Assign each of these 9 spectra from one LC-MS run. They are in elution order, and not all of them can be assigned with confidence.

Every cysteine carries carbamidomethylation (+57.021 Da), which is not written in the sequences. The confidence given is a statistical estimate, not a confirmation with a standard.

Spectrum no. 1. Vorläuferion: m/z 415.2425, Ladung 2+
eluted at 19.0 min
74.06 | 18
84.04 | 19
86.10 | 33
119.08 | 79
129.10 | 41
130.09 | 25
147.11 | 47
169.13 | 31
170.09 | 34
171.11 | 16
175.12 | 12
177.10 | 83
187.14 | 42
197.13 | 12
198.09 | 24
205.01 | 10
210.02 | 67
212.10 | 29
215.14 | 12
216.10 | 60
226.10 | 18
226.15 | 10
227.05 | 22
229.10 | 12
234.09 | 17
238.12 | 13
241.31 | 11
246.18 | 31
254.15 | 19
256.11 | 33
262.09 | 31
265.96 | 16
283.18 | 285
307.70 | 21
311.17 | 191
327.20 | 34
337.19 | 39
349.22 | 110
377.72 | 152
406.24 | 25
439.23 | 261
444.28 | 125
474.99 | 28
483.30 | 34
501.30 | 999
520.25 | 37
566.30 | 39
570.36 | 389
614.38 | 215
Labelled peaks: y1 147.11, y2 246.18, y4 444.28, y5 501.30, y6 614.38, y6 2+ 307.70, b3 216.10, y1-H2O 129.10, y1-NH3 130.09, y7-H2O 2+ 349.22, y8-H2O 2+ 377.72, b3-H2O 198.09, b4-H2O 311.17, prec-H2O 2+ 406.24, internal LG 171.11, internal TL-CO 187.14, internal TL-H2O 197.13, internal TL 215.14, immonium T 74.06, immonium L/I 86.10
ID: GGTLGPTVK
Estimated confidence: good
Stretches of unproven order: G1-T3, P6-T7

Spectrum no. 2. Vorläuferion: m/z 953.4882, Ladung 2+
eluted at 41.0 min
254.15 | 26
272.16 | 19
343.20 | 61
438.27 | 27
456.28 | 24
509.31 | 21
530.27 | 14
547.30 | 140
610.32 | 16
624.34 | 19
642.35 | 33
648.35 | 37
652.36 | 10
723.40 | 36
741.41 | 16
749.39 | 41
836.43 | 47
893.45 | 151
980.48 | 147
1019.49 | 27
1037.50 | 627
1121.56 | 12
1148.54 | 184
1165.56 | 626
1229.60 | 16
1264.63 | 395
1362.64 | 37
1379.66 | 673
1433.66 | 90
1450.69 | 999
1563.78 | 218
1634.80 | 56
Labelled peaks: none
ID: no confident match

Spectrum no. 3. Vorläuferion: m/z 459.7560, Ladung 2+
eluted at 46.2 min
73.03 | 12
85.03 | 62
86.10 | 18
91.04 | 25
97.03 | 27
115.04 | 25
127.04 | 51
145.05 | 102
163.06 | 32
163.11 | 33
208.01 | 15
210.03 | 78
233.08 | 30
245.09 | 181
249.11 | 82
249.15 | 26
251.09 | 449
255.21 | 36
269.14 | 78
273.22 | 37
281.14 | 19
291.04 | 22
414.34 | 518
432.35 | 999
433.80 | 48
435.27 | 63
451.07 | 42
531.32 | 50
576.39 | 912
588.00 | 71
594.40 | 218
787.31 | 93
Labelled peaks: none
ID: unidentified

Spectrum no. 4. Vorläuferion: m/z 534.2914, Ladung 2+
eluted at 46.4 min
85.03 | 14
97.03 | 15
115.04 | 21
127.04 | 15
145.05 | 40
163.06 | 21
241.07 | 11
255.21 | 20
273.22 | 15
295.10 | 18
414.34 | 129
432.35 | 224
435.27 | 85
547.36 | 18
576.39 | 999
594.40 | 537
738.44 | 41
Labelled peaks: none
ID: none found

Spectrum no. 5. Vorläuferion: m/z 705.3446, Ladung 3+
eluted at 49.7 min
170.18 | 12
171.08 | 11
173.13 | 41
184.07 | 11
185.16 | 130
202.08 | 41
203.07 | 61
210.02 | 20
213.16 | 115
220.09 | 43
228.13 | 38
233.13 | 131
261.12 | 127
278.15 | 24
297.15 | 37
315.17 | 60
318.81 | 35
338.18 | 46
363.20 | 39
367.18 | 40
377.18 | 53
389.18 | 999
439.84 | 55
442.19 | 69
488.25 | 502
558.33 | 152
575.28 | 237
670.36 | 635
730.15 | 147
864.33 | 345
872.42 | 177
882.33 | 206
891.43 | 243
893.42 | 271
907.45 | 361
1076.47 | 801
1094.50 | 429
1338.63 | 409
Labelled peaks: none
ID: unknown

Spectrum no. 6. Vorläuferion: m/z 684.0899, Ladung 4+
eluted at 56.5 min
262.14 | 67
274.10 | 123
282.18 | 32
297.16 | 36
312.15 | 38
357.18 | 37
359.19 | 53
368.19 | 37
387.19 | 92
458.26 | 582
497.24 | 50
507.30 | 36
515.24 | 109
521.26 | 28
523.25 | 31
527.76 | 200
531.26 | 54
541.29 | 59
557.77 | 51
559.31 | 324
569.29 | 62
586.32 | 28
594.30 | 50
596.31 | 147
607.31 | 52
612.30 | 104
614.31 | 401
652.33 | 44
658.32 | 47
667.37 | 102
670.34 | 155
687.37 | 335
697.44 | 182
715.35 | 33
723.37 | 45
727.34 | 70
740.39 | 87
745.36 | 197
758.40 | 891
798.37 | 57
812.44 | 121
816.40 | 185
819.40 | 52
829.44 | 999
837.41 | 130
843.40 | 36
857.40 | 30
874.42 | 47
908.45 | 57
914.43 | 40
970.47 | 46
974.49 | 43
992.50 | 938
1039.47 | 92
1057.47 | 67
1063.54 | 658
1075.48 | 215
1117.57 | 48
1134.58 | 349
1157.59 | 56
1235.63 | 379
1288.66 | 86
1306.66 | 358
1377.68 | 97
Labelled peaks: y2 262.14, y4 458.26, y5 559.31, y6 687.37, y7 758.40, y8 829.44, y9 992.50, y10 1063.54, y11 1134.58, y12 1235.63, y13 1306.66, b3 274.10, b4 387.19, b6 614.31, b7 745.36, b8 816.40, b11 1075.48, y6-NH3 670.34, y7-H2O 740.39, y9-H2O 974.49, y13-H2O 1288.66, b5-H2O 497.24, b6-H2O 596.31, b7-H2O 727.34, b11-H2O 1057.47, a4 359.19, a6 586.32, internal PLA 282.18, internal PVD 312.15, internal DIQ 357.18
ID: SADIQVMAGDSPLAAATAAYAAQTPVDK
Estimated confidence: firm
Stretches of unproven order: S1-D3, Q5-V6, G9-S11, P12-A15, P25-V26, D27-K28

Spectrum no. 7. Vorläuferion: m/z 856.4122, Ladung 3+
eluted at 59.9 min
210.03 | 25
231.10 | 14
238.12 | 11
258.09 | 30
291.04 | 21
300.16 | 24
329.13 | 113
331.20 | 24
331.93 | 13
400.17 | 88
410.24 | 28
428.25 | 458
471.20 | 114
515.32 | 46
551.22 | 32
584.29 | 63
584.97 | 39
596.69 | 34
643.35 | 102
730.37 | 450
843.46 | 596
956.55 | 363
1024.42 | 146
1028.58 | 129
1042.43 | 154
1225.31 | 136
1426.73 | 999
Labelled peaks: none
ID: unidentified

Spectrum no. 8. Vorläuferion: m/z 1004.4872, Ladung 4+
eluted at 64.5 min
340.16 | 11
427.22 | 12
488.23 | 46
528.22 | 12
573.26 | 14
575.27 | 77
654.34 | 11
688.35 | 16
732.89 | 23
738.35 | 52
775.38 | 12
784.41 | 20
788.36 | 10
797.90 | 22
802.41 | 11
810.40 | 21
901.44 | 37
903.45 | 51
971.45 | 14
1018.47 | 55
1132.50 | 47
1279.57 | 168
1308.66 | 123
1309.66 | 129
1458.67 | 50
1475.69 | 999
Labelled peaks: y4 488.23, y5 575.27, y6 688.35, y8 903.45, y9 1018.47, y10 1132.50, y11 1279.57, y13 1475.69, y13 2+ 738.35, y13-NH3 1458.67, internal PQN 340.16, internal PSLE 427.22, internal PVFND 573.26
ID: FAPSLEGVAPVHIYEAMVTGPQNMPVFNDTNISPEDK
Estimated confidence: good
Stretches of unproven order: F1-M24, P25-V26, T30-N31, P34-K37

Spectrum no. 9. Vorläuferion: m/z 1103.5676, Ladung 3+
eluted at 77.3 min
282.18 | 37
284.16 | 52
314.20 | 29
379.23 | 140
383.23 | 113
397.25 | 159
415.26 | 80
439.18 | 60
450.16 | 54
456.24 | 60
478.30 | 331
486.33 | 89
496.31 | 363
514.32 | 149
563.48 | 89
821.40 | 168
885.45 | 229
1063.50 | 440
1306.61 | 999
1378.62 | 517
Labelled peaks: none
ID: no peptide assigned

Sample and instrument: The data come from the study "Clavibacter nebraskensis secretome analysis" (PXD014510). Sample: Clavibacter nebraskensis NCPPB 2581. The sample: material: bacterial secretome; strain: DOAB232 (weakly aggressive); medium: tomato xylem sap (non-host). Protease: trypsin. Source instrument: Q Exactive.